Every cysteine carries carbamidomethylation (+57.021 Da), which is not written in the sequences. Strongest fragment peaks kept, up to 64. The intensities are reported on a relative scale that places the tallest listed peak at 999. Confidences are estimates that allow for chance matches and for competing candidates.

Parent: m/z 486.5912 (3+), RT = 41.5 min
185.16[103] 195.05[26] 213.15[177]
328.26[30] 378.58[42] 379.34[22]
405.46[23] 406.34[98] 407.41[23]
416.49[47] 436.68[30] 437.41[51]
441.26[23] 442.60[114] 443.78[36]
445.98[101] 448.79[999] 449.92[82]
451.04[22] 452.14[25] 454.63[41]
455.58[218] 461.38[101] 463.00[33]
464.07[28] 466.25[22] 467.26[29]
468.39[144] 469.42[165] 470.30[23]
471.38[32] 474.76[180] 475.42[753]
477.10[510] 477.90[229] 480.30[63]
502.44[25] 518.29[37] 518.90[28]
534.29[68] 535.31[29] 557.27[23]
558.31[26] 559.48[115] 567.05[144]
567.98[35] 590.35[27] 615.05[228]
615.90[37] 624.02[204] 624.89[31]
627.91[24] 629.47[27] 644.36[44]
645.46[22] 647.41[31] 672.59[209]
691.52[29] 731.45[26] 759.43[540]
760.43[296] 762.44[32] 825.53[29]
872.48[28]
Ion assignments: y4+ 406.34, y5+ 534.29, y7+ 762.44, y8++ 445.98, y9++ 502.44, y10++ 559.48, y11++ 624.02, y12++ 672.59, y12+++ 448.79, b8++ 463.00, y11-H2O++ 615.05, y4+ M+1 407.41, y5+ M+1 535.31
Sequence: NPENLKDLQSTAK, secure, 99%
Molecular formula: C61H104N18O23
Theoretical neutral mass: 1456.7522 Da
Precursor error: -0.3 ppm
Bond coverage: 8 of 12
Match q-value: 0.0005
Source protein: Coiled-coil domain-containing protein 51 (A0A8W8LXY5)
Protein positions: 240-252
Species: Magallana gigas
Precursor neutral mass: 1456.752 Da
Residues the ladder does not order: D7-L8, S10-K13

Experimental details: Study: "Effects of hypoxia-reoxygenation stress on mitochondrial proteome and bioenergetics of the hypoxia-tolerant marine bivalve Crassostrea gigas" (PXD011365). Sample source (organism): Magallana gigas. Sample conditions: material: gill mitochondria; extract: phosphoprotein-enriched mitochondrial proteins. Proteins were proteolysed with trypsin. Fragmentation | CID. Expect fragment mass errors of up to 0.5 m/z.